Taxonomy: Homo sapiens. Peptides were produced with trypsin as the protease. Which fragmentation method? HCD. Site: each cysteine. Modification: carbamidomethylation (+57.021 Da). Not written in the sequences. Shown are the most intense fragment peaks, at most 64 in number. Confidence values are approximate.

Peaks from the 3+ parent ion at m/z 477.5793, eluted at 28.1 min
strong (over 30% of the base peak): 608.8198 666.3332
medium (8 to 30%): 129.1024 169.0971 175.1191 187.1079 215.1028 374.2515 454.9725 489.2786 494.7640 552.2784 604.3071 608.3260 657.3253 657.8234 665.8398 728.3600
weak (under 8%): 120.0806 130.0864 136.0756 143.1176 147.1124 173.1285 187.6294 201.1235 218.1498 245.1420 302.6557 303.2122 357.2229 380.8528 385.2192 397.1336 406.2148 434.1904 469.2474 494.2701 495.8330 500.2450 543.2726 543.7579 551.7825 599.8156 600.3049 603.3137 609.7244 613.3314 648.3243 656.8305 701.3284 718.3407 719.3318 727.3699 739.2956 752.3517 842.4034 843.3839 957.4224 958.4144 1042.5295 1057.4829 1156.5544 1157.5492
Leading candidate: VDLDRLN(deam)DDAKR, 99%
PTMs: deamidation on N7
Elemental formula: C58H99N19O23
Error: -0.0 ppm
Intensity explained: 65%
Protein: Platelet-derived growth factor D (PDGFD, Q9GZP0)
Residues: 258-269
Protein's organism: Homo sapiens
Measured neutral mass: 1429.716 Da
Residues the ladder does not order: R5-L6
Annotation: [(175.1191, "y1"), (303.2122, "y2"), (374.2515, "y3"), (187.6294, "y3(2+)"), (489.2786, "y4"), (245.1420, "y4(2+)"), (604.3071, "y5"), (302.6557, "y5(2+)"), (719.3318, "y6"), (494.7640, "y8(2+)"), (552.2784, "y9(2+)"), (608.8198, "y10(2+)"), (406.2148, "y10(3+)"), (666.3332, "y11(2+)"), (215.1028, "b2"), (1057.4829, "b9"), (357.2229, "y3-NH3"), (701.3284, "y6-H2O"), (543.2726, "y9-H2O(2+)"), (543.7579, "y9-NH3(2+)"), (599.8156, "y10-H2O(2+)"), (600.3049, "y10-NH3(2+)"), (657.3253, "y11-H2O(2+)"), (657.8234, "y11-NH3(2+)"), (187.1079, "a2"), (385.2192, "int(LDR)"), (500.2450, "int(DLDR)")]